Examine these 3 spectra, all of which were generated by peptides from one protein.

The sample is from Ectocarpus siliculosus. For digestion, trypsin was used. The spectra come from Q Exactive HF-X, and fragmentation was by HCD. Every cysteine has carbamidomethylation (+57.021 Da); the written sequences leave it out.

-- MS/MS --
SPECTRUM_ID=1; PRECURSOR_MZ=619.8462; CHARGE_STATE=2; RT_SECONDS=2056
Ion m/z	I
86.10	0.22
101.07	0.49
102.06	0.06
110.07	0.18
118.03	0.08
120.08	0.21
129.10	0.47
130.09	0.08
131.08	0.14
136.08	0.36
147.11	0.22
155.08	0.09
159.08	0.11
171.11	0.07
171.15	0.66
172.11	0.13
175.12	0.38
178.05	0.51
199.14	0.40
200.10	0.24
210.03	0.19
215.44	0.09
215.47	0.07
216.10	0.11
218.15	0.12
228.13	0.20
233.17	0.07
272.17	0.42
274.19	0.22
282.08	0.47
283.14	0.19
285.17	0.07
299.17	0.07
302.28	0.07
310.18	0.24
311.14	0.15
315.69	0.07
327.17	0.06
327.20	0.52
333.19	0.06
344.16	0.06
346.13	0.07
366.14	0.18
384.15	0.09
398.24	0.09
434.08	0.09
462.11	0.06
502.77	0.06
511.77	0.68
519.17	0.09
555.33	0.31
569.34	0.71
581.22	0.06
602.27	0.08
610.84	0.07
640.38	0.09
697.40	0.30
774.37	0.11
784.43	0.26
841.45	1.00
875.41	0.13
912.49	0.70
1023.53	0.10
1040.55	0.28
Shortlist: {"VVQAGSGAPTVPR": "99%"}
Assignments:
mz,ion
841.45,y9
569.34,y5
912.49,y10
511.77,y11-H2O^2
171.15,a2
327.20,b3
101.07,Q immonium
272.17,y2
199.14,b2
175.12,y1
697.40,y7
1040.55,y11
784.43,y8
200.10,int. QA
310.18,b3-NH3
228.13,int. VQ
172.11,int. QA-CO
216.10,int. AGS
1023.53,y11-NH3
398.24,b4
640.38,y6
610.84,precursor-H2O^2
299.17,int. VQA
344.16,int. QAGS
327.17,int. GAPT

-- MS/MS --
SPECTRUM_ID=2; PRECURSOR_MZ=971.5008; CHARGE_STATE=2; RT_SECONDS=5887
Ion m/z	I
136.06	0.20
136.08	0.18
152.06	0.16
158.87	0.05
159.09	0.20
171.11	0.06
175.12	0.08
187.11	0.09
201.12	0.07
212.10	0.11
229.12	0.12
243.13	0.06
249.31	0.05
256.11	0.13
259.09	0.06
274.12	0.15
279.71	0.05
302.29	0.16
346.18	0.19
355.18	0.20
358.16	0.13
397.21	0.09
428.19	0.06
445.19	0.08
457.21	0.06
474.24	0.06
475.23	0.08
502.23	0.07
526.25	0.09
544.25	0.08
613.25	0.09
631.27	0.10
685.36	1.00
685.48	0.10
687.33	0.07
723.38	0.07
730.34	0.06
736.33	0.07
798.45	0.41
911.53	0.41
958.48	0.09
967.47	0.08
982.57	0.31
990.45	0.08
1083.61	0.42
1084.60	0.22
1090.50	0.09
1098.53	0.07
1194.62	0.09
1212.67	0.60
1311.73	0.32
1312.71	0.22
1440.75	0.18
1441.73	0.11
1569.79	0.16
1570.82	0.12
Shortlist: {"WSVEEVETALLPLEGGGR": "99%"}
Assignments:
mz,ion
685.36,y7
1212.67,y12
1083.61,y11
911.53,y9
798.45,y8
1311.73,y13
982.57,y10
159.09,W immonium
355.18,b3-H2O
346.18,y4
1440.75,y14
1569.79,y15
274.12,b2
256.11,b2-H2O
358.16,int. VEE
229.12,int. VE
631.27,b5
187.11,int. SV
397.21,int. PLEG
613.25,b5-H2O
475.23,y5
445.19,int. SVEE
175.12,y1
502.23,b4
201.12,int. VE-CO
730.34,b6
243.13,int. LE
474.24,a4
259.09,int. EE
457.21,y5-H2O

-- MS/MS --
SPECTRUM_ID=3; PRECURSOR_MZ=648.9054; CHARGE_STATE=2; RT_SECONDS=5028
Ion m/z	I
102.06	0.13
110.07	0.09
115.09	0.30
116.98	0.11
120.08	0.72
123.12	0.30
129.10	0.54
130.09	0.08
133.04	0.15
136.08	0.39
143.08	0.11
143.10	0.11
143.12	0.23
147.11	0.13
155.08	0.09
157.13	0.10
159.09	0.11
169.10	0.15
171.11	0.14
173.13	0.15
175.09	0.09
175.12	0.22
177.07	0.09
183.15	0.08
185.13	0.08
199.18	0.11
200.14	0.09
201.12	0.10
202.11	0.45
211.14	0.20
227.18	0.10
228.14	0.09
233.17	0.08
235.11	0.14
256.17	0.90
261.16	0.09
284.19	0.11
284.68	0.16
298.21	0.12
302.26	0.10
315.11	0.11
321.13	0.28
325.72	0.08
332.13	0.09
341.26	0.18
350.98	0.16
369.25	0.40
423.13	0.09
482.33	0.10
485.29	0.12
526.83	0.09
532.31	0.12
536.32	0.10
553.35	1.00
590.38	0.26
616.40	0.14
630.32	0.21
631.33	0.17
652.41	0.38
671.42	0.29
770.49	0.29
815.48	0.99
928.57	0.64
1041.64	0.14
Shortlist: {"AALLLYVPPALR": "99%"}
Assignments:
mz,ion
553.35,y5
815.48,y7
256.17,b3
928.57,y8
369.25,b4
136.08,Y immonium
652.41,y6
115.09,a2
175.12,y1
341.26,a4
169.10,int. PA
1041.64,y9
298.21,int. ALL
143.08,b2
199.18,int. LL-CO
227.18,int. LL
482.33,b5
157.13,int. AL-CO
536.32,y5-NH3
185.13,int. AL

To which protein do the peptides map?
HECT domain-containing protein (Esi_0112_0034, D8LCZ5).